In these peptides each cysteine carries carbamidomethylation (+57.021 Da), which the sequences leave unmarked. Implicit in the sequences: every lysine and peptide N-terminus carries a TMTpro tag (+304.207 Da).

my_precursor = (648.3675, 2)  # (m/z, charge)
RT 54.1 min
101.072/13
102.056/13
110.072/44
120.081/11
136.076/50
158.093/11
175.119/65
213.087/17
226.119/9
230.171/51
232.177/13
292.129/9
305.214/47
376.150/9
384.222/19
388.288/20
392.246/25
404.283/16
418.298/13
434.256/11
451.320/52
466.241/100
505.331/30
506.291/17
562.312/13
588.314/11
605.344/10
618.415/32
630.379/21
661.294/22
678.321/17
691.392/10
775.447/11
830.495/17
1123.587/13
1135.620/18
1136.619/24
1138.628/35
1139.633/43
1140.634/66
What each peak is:
ion	m/z
y1 +R	175.119
y3 +YQ	466.241
y5 +PD	678.321
b1 +S	392.246
b2 +L	505.331
b3 +L	618.415
b5 +PD	830.495
y1-NH3	158.093
y5-NH3	661.294
internal PDY	376.150
imm Q	101.072
imm Y	136.076
intact tag	305.214
ID: SLLPDYQR, 0.95
Modified residues: only the fixed ones | Formula: C52[13C]7H95N13[15N]2O17 | Monoisotopic mass: 1294.7206 Da | Mass error: -0.1 ppm | Bonds covered: 5 of 7 | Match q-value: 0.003 | Precursor neutral mass: 1294.720 Da | Stretches of unproven order: P4-D5, Y6-Q7

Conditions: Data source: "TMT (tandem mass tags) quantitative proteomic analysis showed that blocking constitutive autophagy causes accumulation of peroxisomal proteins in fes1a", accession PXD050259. Sample species: Arabidopsis thaliana. Recorded for this sample: material: seedlings; medium: MS solid medium. The enzyme used for digestion was trypsin. MS2 spectra: HCD, acquired on Q Exactive HF.